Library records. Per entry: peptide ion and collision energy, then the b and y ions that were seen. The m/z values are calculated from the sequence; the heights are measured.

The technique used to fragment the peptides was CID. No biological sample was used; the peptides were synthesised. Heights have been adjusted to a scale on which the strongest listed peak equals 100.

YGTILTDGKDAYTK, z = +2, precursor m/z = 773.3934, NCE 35
221.09   1 b2
248.16   6 y2
322.14   11 b3
411.22   6 y3
435.22   5 b4
449.22   1 y8 2+
475.25   3 b9 2+
482.26   27 y4
499.74   2 y9 2+
548.31   5 b5
556.29   11 y10 2+
568.29   2 b11 2+
597.29   12 y5
612.83   11 y11 2+
649.36   2 b6
663.35   23 y12 2+
691.86   11 y13 2+
700.34   5 b13 2+
725.38   7 y6
764.38   35 b7
782.40   26 y7
821.40   1 b8
897.43   39 y8
949.50   4 b9
998.48   100 y9
1064.53   22 b10
1111.56   66 y10
1135.56   7 b11
1224.65   6 y11
1298.63   12 b12
1325.69   1 y12
1382.72   3 y13
1399.67   7 b13

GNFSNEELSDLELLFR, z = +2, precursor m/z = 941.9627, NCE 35
319.14   8 b3
322.19   32 y2
406.17   7 b4
435.27   38 y3
520.22   6 b5
548.36   87 y4
649.26   9 b6
677.40   63 y5
682.36   3 y11 2+
778.30   53 b7
782.90   33 y13 2+
790.48   42 y6
856.43   33 y14 2+
891.38   38 b8
905.51   70 y7
978.42   12 b9
992.54   100 y8
1093.44   33 b10
1105.63   92 y9
1206.53   30 b11
1234.67   35 y10
1335.57   32 b12
1363.71   26 y11
1448.65   10 b13
1561.74   32 b14
1708.81   25 b15
1825.90   8 y15

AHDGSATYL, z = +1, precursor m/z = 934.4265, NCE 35
324.13   5 b3
396.21   4 y3
467.25   1 y4
468.18   10 b5
539.22   27 b6
554.28   1 y5
611.30   1 y6
640.27   37 b7
726.33   5 y7
803.33   100 b8
863.39   7 y8

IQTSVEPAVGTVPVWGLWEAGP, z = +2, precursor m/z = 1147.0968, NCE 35
373.17   1 y4
529.30   1 b5
559.25   2 y5
658.34   3 b6
672.34   2 y6
729.36   4 y7
755.39   1 b7
826.43   1 b8
915.44   11 y8
925.50   7 b9
982.52   5 b10
1014.50   3 y9
1083.57   4 b11
1111.56   100 y10
1182.64   22 b12
1210.63   5 y11
1311.67   2 y12
1368.69   17 y13
1378.76   5 b14
1467.76   4 y14
1538.80   1 y15
1564.84   2 b15
1621.86   1 b16
1635.85   13 y16
1734.94   3 b17
1764.90   2 y17
1863.96   1 y18
1921.02   3 b18
1951.00   1 y19

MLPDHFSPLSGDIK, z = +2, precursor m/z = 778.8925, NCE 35
245.13   1 b2
260.20   5 y2
342.18   2 b3
375.22   1 y3
432.25   1 y4
457.21   2 b4
463.22   1 b8 2+
482.26   1 y9 2+
519.28   4 y5
550.79   17 y10 2+
563.27   1 b10 2+
594.27   5 b5
608.30   2 y11 2+
632.36   2 y6
649.30   5 b12 2+
656.83   100 y12 2+
705.84   2 b13 2+
713.37   6 y13 2+
729.41   9 y7
741.34   11 b6
816.45   16 y8
828.37   4 b7
963.51   12 y9
1038.51   3 b9
1100.57   7 y10
1125.54   1 b10
1215.60   2 y11
1297.59   12 b12
1312.65   9 y12
1410.67   4 b13
1425.74   1 y13

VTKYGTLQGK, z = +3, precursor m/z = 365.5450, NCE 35
147.11   1 y1
165.11   1 b3 2+
166.60   1 y3 2+
201.12   6 b2
204.13   1 y2
223.14   1 y4 2+
246.64   1 b4 2+
273.67   1 y5 2+
275.16   1 b5 2+
302.18   1 y6 2+
325.68   1 b6 2+
329.22   1 b3
332.19   4 y3
382.22   1 b7 2+
383.71   1 y7 2+
445.28   4 y4
446.25   2 b8 2+
447.76   33 y8 2+
474.76   2 b9 2+
492.28   1 b4
498.28   100 y9 2+
546.32   1 y5
549.30   1 b5
603.35   1 y6
650.35   1 b6
763.43   1 b7
766.41   5 y7

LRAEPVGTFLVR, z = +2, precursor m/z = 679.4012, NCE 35
270.19   9 b2
274.19   1 y2
333.70   1 b6 2+
341.23   4 b3
362.21   1 b7 2+
387.27   1 y3
412.73   2 b8 2+
444.77   1 y8 2+
470.27   44 b4
486.27   4 b9 2+
509.29   1 y9 2+
534.34   3 y4
542.81   2 b10 2+
567.32   1 b5
592.35   1 b11 2+
622.86   4 y11 2+
635.39   3 y5
666.39   4 b6
692.41   10 y6
723.41   2 b7
791.48   3 y7
824.46   5 b8
888.53   100 y8
971.53   12 b9
1017.57   8 y9
1084.61   12 b10
1088.61   33 y10
1183.68   19 b11
1244.71   1 y11

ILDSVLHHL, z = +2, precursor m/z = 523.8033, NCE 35
227.18   22 b2
260.16   1 y4 2+
269.16   29 y2
309.69   1 y5 2+
342.20   14 b3
353.21   4 y6 2+
406.22   19 y3
410.72   36 y7 2+
429.23   9 b4
458.26   42 b8 2+
467.26   66 y8 2+
519.30   1 y4
528.30   2 b5
618.37   11 y5
641.39   3 b6
705.40   25 y6
778.45   9 b7
820.43   100 y7
915.50   7 b8
933.52   8 y8

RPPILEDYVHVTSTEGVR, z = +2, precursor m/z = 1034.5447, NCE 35
331.21   6 y3
351.21   1 b3
460.25   1 y4
464.30   1 b4
493.26   1 y9 2+
542.30   1 b9 2+
542.79   1 y10 2+
561.30   2 y5
577.38   3 b5
610.82   5 b10 2+
624.32   1 y11 2+
648.33   2 y6
660.36   2 b11 2+
706.42   11 b6
710.88   2 b12 2+
746.36   1 y13 2+
749.38   9 y7
754.40   1 b13 2+
821.45   90 b7
848.45   5 y8
897.95   6 b16 2+
947.49   5 b17 2+
956.49   35 y17 2+
984.51   3 b8
985.51   10 y9
1083.58   10 b9
1084.57   9 y10
1220.64   6 b10
1247.64   100 y11
1319.71   7 b11
1362.66   14 y12
1420.76   2 b12
1491.71   3 y13
1507.79   1 b13
1604.79   2 y14
1608.84   1 b14
1717.88   2 y15
1737.88   12 b15
1794.90   1 b16
1814.93   17 y16
1893.97   7 b17
1911.98   9 y17

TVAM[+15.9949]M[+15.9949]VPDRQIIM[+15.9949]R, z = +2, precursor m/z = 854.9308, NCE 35
272.16   1 b3
322.15   2 y2
419.20   2 b4
435.24   5 y3
474.26   1 y7 2+
517.24   5 b9 2+
548.32   8 y4
566.23   5 b5
572.32   3 y9 2+
581.27   6 b10 2+
665.30   24 b6
676.38   10 y5
694.36   5 b12 2+
719.35   6 y11 2+
754.87   9 y12 2+
762.35   30 b7
804.41   10 y13 2+
832.48   100 y6
877.38   25 b8
947.51   3 y7
1033.48   4 b9
1044.56   5 y8
1143.63   3 y9
1161.54   4 b10
1274.62   10 b11
1290.67   1 y10
1387.71   6 b12
1437.70   1 y11
1534.74   5 b13